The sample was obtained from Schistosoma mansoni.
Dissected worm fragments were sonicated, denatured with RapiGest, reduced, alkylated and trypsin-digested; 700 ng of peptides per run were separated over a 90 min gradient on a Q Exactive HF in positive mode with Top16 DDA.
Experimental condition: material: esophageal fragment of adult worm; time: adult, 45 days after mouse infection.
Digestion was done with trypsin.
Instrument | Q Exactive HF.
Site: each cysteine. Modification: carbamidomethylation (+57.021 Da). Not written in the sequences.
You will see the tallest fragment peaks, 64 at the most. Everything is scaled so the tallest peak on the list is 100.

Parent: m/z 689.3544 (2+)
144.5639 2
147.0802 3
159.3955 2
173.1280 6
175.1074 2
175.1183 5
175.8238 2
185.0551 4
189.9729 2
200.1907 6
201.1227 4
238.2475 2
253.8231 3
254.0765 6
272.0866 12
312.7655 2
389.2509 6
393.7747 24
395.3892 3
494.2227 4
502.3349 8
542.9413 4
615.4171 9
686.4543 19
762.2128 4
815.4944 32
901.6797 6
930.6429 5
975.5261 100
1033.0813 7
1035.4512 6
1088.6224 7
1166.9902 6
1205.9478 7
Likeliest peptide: DSSICEALLTLR [confident, 99%]
Mods: only the fixed ones
Elemental formula: C57H100N16O21S
Mass error: -2.0 ppm
Matched intensity: 66%
Cleavages seen: 8 of 11
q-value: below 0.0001
Species: Schistosoma mansoni
Measured neutral mass: 1376.694 Da
Assigned peaks: 173.1280 is int(SI-CO) | 175.1183 is y1 | 185.0551 is b2-H2O | 201.1227 is int(SI) | 272.0866 is b3-H2O | 389.2509 is y3 | 502.3349 is y4 | 615.4171 is y5 | 686.4543 is y6 | 815.4944 is y7 | 975.5261 is y8 | 1088.6224 is y9